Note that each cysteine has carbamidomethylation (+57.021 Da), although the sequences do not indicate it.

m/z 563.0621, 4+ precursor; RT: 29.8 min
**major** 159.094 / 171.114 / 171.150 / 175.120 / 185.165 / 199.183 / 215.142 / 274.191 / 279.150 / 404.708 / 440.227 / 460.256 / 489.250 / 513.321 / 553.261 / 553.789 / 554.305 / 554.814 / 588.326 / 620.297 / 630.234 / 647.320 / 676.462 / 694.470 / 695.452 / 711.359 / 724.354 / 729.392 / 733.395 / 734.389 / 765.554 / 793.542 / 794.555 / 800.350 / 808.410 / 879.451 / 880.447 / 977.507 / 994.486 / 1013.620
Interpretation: IIRPLTVYGLEDAPGGHGEVR
Probability: 99%
Chemical formula: C100H161N29O30 | Calculated monoisotopic mass: 2248.1964 Da | Error: +10.2 ppm | Cleavages seen: 11 of 20 | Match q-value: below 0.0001 | Taxon: Homo sapiens | Order not fixed by the main ion series: I1-T6, L10-E11, G15-H17, G18-E19
Peak labels:
175.120,y1
274.191,y2
460.256,y4
711.359,y7
808.410,y8
404.708,y8++
879.451,y9
440.227,y9++
994.486,y10
647.320,y13++
694.470,b6
793.542,b7
1013.620,b9
553.261,y11-H2O++
676.462,b6-H2O
199.183,a2
171.114,internal-GL
215.142,internal-LT

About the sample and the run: Derived from Homo sapiens. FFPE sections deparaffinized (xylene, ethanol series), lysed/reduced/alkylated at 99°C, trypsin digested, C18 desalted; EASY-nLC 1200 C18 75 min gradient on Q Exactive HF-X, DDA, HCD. The sample: material: kidney biopsy, formalin-fixed paraffin-embedded; clinical group: focal segmental glomerulosclerosis (children). The digesting enzyme was trypsin. Ion dissociation was performed by HCD.